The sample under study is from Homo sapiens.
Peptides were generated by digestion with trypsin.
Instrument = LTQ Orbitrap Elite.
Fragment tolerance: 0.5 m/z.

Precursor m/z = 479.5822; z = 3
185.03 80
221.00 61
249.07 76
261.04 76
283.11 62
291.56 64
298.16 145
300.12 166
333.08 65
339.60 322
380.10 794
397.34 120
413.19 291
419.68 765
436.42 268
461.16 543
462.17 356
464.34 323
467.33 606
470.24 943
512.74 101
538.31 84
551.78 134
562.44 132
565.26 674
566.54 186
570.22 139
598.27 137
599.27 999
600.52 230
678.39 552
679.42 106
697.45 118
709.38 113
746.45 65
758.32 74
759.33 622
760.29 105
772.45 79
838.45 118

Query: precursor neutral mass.
1435.725 Da; that is (m/z − 1.00728) times 3.

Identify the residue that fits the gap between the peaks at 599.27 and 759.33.
The spacing comes out at 160.06. That corresponds to cysteine (C) with carbamidomethylation, residue mass 160.03.

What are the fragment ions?
599.27,y4
380.10,y5^2
419.68,b7^2
565.26,b5
759.33,y5
678.39,b6
339.60,b6^2
413.19,y3
300.12,y4^2
298.16,y2
570.22,b9^2
838.45,b7
679.42,b6 M+1
760.29,y5 M+1
512.74,b8^2
185.03,y1
283.11,b5^2

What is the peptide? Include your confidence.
{"K(+8)DAELLC(cam)WDLR(+10)": "very strong"}

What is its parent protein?
Telomerase Cajal body protein 1 (WRAP53, Q9BUR4), residues 388 to 398.

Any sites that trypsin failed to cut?
No, none.

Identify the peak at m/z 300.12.
The peak at m/z 300.12 is the ion y4^2, which here means the last 4 residues (WDLR), charge 2+.